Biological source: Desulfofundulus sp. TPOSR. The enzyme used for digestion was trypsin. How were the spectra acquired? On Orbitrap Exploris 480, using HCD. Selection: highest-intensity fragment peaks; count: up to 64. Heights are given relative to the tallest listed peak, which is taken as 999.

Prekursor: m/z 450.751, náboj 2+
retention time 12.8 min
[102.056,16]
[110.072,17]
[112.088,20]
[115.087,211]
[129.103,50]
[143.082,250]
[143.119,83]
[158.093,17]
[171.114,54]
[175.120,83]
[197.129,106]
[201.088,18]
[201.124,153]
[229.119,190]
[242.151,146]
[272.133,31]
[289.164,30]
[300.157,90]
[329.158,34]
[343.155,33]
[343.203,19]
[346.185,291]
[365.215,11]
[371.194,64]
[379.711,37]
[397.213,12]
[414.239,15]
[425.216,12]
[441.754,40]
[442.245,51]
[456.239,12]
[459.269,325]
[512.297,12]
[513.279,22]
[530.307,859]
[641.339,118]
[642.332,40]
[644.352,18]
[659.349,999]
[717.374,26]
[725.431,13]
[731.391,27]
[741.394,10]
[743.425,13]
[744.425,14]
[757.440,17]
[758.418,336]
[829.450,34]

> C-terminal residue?
Arginine, symbol R.

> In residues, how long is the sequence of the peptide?
Number of residues: 9.

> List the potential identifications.
IGEAAGLNR
Confidence: 0.98

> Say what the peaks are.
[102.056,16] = immonium E
[110.072,17] = unknown
[112.088,20] = immonium R-NH3
[115.087,211] = unknown
[129.103,50] = unknown
[143.082,250] = unknown
[143.119,83] = a2
[158.093,17] = y1-NH3
[171.114,54] = b2
[175.120,83] = y1
[197.129,106] = unknown
[201.088,18] = unknown
[201.124,153] = unknown
[229.119,190] = unknown
[242.151,146] = AGL internal
[272.133,31] = unknown
[289.164,30] = y2
[300.157,90] = b3
[329.158,34] = unknown
[343.155,33] = unknown
[343.203,19] = unknown
[346.185,291] = unknown
[365.215,11] = unknown
[371.194,64] = b4
[379.711,37] = unknown
[397.213,12] = unknown
[414.239,15] = unknown
[425.216,12] = unknown
[441.754,40] = unknown
[442.245,51] = y4-NH3
[456.239,12] = unknown
[459.269,325] = y4
[512.297,12] = unknown
[513.279,22] = y5-NH3
[530.307,859] = y5
[641.339,118] = unknown
[642.332,40] = unknown
[644.352,18] = unknown
[659.349,999] = unknown
[717.374,26] = unknown
[725.431,13] = unknown
[731.391,27] = unknown
[741.394,10] = unknown
[743.425,13] = unknown
[744.425,14] = unknown
[757.440,17] = unknown
[758.418,336] = unknown
[829.450,34] = unknown